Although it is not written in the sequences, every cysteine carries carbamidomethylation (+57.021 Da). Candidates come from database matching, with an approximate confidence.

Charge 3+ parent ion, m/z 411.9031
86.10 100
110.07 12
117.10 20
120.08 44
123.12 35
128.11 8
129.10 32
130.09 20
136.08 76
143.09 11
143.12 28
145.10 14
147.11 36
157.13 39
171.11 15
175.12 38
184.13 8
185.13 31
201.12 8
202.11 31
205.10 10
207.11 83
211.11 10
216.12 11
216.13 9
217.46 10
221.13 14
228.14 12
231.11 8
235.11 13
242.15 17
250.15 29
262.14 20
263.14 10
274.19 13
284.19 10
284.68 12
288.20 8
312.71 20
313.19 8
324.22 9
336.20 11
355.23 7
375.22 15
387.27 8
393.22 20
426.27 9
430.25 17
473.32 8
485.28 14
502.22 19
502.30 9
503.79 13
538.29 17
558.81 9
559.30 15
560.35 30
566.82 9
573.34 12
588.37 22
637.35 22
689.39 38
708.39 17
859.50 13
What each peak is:
m/z 86.10: immonium L/I
m/z 120.08: immonium F
m/z 175.12: y1
m/z 211.11: b2-NH3
m/z 228.14: b2
m/z 288.20: y2
m/z 336.20: y6-H2O++
m/z 393.22: y7-NH3++
m/z 430.25: y8++
m/z 473.32: y4
m/z 503.79: y9++
m/z 558.81: y10-H2O++
m/z 559.30: y10-NH3++
m/z 560.35: y5
m/z 689.39: y6
m/z 859.50: y8
Ranked matches:
1. VQFGIESGKLR - 99%
Formula: C55H92N16O16 | Precursor mass error: -0.2 ppm | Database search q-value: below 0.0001 | Protein: Pyruvate kinase PKLR (Pklr, P53657) | Protein's organism: Mus musculus | Neutral mass: 1232.687 Da | Order not fixed by the main ion series: V1-Q2, G4-I5, G8-K9
Apparently also in the isolation window: LAVYIDK (2+), giving y1 147.11, b2 185.13, y2 262.14, y3 375.22, y4 538.29, y5 637.35, y6 708.39

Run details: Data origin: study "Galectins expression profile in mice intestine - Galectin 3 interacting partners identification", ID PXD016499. Sampled organism(s): Mus musculus. Sample conditions: strain: C57BL/6; material: jejunum enterocytes. Digestion of the proteins employed trypsin. Method used for fragmentation: HCD.